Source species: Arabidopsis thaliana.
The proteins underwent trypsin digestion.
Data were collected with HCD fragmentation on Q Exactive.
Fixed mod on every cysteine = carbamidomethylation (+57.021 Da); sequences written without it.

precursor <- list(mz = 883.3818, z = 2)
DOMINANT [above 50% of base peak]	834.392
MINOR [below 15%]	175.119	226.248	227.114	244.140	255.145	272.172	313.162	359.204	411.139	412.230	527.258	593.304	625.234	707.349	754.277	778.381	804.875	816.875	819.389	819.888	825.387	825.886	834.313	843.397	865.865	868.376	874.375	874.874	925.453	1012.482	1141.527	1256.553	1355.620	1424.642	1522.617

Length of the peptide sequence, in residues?
It has 15 residues.

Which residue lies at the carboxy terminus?
It is arginine (R).

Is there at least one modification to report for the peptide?
Yes. To be listed: phosphorylation on S3.

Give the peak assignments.
y1 at 175.119, y2 at 272.172, y3 at 359.204, y5 at 593.304, y6 at 707.349, y7 at 778.381, y8 at 925.453, y9 at 1012.482, y10 at 1141.527, y11 at 1256.553, y12 at 1355.620, y13 at 1522.617, b2 at 244.140, b3 at 411.139, b5 at 625.234, b6 at 754.277, y2-17 at 255.145, y13-98 at 1424.642, b2-17 at 227.114, b3-98 at 313.162, b4-98 at 412.230, b5-98 at 527.258, precursor-98^2 at 834.392, precursor-18^2 at 874.375, precursor-17^2 at 874.874

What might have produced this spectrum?
SRS[Phospho]VDESFANSFSPR (prob. 99%)

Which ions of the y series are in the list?
y1, y2, y3, y5, y6, y7, y8, y9, y10, y11, y12 and y13.

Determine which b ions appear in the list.
b2, b3, b5 and b6.

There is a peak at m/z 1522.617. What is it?
That's y13 at m/z 1522.617, in other words the last 13 residues (SVDESFANSFSPR), charge 1+.

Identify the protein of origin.
MLO-like protein 6 (MLO6, Q94KB7), residues 501 to 515 (other genes whose proteins hold it: 2).